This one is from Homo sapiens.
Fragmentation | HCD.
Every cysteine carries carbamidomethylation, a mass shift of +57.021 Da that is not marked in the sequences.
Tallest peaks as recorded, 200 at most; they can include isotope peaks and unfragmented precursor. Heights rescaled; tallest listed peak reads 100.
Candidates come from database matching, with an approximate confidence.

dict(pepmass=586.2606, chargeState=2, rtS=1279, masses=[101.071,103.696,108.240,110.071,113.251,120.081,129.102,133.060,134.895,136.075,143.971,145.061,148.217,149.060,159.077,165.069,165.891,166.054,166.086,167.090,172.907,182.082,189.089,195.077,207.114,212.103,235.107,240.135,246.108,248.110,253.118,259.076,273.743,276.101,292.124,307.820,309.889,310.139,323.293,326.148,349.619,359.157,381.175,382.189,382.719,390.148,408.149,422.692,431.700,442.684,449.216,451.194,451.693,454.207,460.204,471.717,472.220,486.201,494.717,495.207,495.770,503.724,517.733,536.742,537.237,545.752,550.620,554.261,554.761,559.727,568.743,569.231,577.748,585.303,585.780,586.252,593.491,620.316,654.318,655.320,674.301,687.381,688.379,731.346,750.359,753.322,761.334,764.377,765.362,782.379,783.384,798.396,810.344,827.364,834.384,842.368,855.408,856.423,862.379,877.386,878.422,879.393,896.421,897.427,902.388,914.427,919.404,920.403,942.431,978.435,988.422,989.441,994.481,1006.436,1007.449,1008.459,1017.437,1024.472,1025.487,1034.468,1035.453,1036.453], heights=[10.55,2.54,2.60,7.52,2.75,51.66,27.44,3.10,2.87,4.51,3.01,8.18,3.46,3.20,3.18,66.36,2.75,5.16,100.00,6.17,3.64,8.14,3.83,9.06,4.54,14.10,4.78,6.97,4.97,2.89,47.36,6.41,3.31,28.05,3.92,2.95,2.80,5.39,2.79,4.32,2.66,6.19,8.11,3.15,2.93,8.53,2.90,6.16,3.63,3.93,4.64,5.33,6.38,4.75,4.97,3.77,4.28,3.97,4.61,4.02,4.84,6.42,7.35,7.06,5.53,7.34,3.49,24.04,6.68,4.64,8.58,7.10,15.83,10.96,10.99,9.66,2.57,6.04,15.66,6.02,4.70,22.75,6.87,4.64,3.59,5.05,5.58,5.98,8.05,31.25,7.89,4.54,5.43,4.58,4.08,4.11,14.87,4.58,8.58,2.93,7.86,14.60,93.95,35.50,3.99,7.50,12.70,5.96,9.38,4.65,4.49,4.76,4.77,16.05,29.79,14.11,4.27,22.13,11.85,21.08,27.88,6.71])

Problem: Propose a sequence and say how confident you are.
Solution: M[Oxidation]QNQRSTGSF 99%

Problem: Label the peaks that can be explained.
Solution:
* 166.09 = y(1)
* 896.42 = y(8)
* 120.08 = imm(F)
* 253.12 = y(2)
* 897.43 = y(8)+i
* 782.38 = y(7)
* 1007.45 = y(9)-NH3
* 276.10 = b(2)
* 554.26 = p-CH4SO^2
* 1024.47 = y(9)
* 1006.44 = b(9)
* 577.75 = p-NH3^2
* 654.32 = y(6)
* 855.41 = b(8)-CH4SO
* 879.39 = y(8)-NH3
* 1008.46 = y(9)-NH3+i
* 212.10 = b(2)-CH4SO
* 919.40 = b(8)
* 101.07 = imm(Q)
* 862.38 = b(7)
* 390.15 = b(3)
* 145.06 = int GS
* 381.18 = b(6)^2
* 783.38 = y(7)+i
* 554.76 = p-CH4SO^2+i
* 503.72 = b(9)^2
* 259.08 = b(2)-NH3
* 451.69 = b(8)-NH3^2
* 167.09 = y(1)+i
* 422.69 = b(7)-H2O^2
* 655.32 = y(6)+i
* 764.38 = y(7)-H2O
* 920.40 = b(8)+i
* 761.33 = b(6)
* 310.14 = y(3)
* 246.11 = int STG
* 460.20 = b(8)^2
* 235.11 = y(2)-H2O
* 454.21 = b(4)-CH4SO
* 674.30 = b(5)
* 978.44 = a(9)
* 494.72 = b(9)-H2O^2
* 988.42 = b(9)-H2O
* 326.15 = b(3)-CH4SO
* 834.38 = a(7)
* 495.21 = b(9)-NH3^2
* 902.39 = b(8)-NH3
* 292.12 = y(3)-H2O
* 431.70 = b(7)^2
* 159.08 = int TG
* 248.11 = a(2)

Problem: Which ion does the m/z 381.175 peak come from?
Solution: Ion: b(6)^2. m/z: 381.175. Corresponds to the first 6 residues (MQNQRS), charge 2+.

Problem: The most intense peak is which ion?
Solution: That peak, m/z 166.086, is y(1): the last residue (F), charge 1+.

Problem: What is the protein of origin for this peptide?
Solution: Electrogenic aspartate/glutamate antiporter SLC25A13, mitochondrial (SLC25A13, Q9UJS0), residues 356 to 365.

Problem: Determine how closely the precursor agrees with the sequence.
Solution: m/z calculated: 586.2617. Resulting error: -1.8 ppm.